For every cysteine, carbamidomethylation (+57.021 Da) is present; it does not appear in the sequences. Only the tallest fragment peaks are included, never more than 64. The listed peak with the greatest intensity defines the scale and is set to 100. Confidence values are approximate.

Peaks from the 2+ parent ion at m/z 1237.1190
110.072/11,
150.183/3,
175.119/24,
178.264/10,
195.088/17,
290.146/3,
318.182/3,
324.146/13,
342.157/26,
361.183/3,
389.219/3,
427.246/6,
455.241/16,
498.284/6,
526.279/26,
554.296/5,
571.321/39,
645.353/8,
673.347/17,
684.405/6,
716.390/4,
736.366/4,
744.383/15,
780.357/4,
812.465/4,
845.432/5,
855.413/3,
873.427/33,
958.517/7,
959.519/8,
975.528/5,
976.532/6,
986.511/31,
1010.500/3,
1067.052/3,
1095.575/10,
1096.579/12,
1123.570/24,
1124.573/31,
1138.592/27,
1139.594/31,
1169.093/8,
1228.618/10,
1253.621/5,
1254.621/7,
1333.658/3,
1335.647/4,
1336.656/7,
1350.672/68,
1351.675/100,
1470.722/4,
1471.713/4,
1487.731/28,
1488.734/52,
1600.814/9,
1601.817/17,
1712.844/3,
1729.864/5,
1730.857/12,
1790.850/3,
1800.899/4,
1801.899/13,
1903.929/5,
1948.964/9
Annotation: 175.12 [y1], 290.15 [y2], 361.18 [y3], 571.32 [y5], 684.41 [y6], 812.47 [y7], 975.53 [y8], 1138.59 [y9], 1253.62 [y10], 1350.67 [y11], 1487.73 [y12], 1600.81 [y13], 1729.86 [y14], 1800.90 [y15], 195.09 [b2], 342.16 [b3], 455.24 [b4], 526.28 [b5], 673.35 [b6], 744.38 [b7], 873.43 [b8], 986.51 [b9], 1123.57 [b10], 1335.65 [b12], 554.30 [y5-17], 1712.84 [y14-17], 324.15 [b3-18], 855.41 [b8-18], 427.25 [a4], 498.28 [a5], 645.35 [a6], 716.39 [a7], 845.43 [a8], 958.52 [a9], 1095.58 [a10], 1228.62 [precursor-17^2], 318.18 [int(GFL)], 389.22 [int(GFLA)], 780.36 [int(PDYYQI)], 110.07 [H immonium], 959.52 [a9 isotope], 976.53 [y8 isotope], 1096.58 [a10 isotope], 1124.57 [b10 isotope], 1139.59 [y9 isotope], 1254.62 [y10 isotope], 1351.68 [y11 isotope]
Best match: HGFLAFAEIHPDYYQIPLADR
Match confidence: 99%
Could also be: none
Formula: C117H165N29O31 | Calculated mass: 2472.2226 Da | Organism: Rhizobium etli

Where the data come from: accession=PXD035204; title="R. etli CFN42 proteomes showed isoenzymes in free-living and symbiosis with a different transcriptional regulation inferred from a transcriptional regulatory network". Material from Rhizobium etli CFN 42 was analysed. Conditions of this sample: strain: CFN42; material: free-living cells; setting: free-living culture; time: 6 h growth; medium: minimal medium with ammonium chloride and succinate. Enzyme used for proteolysis: trypsin. Instrument: LTQ (fragmentation by HCD).